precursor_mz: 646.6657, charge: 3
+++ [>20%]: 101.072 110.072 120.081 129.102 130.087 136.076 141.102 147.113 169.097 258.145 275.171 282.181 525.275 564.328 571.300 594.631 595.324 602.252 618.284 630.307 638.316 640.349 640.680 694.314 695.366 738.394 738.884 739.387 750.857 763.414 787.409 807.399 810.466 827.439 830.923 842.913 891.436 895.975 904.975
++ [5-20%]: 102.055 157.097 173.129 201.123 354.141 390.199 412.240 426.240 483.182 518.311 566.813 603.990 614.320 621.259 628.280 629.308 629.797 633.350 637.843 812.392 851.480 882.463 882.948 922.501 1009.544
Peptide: GVPALIENDQHMNCIRK
Estimated probability: 0.99
Other possibilities: none
Mods: none | Chemical formula: C81H136N26O25S2 | Mass error: +7.3 ppm | Intensity explained: 34% | Backbone bonds with an ion: 8 of 16 | Source protein: Glycogen debranching enzyme (Agl, F8VPN4) | Protein's organism: Mus musculus | Residues the ladder does not order: G1-V2, N8-M12, N13-R16
Assigned peaks:
| m/z | ion |
|---|---|
| 101.07 | Q immonium |
| 102.06 | E immonium |
| 110.07 | H immonium |
| 129.10 | a2 |
| 130.09 | y1-NH3 |
| 147.11 | y1 |
| 157.10 | b2 |
| 282.18 | internal PAL |
| 594.63 | y15^3 |
| 629.80 | y10^2 |
| 633.35 | y5 |
| 694.31 | y11^2 |
| 750.86 | y12^2 |
| 807.40 | y13^2 |
| 842.91 | y14^2 |
| 891.44 | y15^2 |

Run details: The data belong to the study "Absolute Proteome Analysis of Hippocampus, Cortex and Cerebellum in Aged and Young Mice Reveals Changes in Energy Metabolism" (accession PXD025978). The biological source of the sample is Mus musculus. enzyme=trypsin. MS2 spectra: HCD, acquired on Q Exactive HF.